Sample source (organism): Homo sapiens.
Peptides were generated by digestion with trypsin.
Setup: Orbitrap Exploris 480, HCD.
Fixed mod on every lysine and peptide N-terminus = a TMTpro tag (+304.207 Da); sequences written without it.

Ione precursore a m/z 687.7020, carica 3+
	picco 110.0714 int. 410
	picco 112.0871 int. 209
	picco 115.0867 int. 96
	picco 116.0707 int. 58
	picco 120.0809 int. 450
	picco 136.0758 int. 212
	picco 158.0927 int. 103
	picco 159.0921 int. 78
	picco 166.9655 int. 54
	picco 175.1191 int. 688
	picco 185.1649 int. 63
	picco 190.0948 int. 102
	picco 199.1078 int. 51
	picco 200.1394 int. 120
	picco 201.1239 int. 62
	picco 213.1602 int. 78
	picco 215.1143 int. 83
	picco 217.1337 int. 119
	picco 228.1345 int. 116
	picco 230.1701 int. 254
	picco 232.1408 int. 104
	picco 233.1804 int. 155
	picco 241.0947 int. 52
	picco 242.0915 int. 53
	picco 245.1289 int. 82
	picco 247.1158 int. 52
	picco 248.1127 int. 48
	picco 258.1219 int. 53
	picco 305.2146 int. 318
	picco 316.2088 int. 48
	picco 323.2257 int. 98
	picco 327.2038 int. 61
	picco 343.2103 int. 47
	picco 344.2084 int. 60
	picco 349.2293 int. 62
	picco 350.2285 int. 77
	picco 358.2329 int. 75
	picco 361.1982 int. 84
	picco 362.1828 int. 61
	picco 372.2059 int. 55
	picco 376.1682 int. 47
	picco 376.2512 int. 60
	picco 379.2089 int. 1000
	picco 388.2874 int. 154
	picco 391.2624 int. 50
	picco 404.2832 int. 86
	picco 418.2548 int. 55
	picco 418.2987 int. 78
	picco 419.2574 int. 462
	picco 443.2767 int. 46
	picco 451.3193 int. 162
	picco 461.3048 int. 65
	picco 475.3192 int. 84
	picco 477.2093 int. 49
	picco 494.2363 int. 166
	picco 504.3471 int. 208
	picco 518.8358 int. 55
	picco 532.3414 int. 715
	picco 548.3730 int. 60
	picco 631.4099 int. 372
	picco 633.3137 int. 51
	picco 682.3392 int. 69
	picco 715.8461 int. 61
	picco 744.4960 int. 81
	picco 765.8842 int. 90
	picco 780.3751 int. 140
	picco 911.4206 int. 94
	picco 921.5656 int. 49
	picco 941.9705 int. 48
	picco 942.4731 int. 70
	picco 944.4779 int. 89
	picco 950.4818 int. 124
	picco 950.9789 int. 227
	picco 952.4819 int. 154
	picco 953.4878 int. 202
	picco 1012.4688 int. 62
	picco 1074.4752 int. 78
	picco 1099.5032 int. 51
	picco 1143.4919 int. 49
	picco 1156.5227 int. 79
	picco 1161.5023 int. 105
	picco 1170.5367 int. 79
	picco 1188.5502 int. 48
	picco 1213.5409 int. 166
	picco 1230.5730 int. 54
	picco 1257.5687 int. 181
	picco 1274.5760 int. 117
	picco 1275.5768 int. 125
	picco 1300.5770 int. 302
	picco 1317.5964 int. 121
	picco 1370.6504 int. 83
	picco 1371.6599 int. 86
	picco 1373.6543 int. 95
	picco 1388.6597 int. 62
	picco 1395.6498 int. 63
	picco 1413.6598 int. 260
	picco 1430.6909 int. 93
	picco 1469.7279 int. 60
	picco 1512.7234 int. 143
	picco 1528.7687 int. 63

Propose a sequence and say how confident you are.
NIVLSGGSTMFRDFGR, 99%

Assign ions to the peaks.
Imm-R-17: 112.09
Imm-F: 120.08
y1-17: 158.09
y1: 175.12
internal IV-28: 185.16
internal LS: 201.12
internal IV: 213.16
y2-17: 215.11
y2: 232.14
tag ion: 305.21
y3-18: 361.20
y3-17: 362.18
y3: 379.21
a1: 391.26
b1: 419.26
y4-17: 477.21
y4: 494.24
a2: 504.35
b2: 532.34
b3: 631.41
y5-17: 633.31
y13(2+): 715.85
b4: 744.50
y6-17: 780.38
y7-17: 911.42
y8-17: 1012.47
y9-17: 1099.50
y10-17: 1156.52
y11-17: 1213.54
y11: 1230.57
y12-17: 1300.58
y12: 1317.60
y13-17: 1413.66
y13: 1430.69
y14-17: 1512.72

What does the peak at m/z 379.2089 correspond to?
The peak at m/z 379.2089 belongs to y3, i.e. the last 3 residues (FGR), charge 1+.

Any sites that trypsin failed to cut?
No cut occurred after R12, so the count is 1.

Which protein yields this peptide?
Actin-related protein 3 (ACTR3, P61158), residues 318 to 333.

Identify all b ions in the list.
b1, b2, b3 and b4.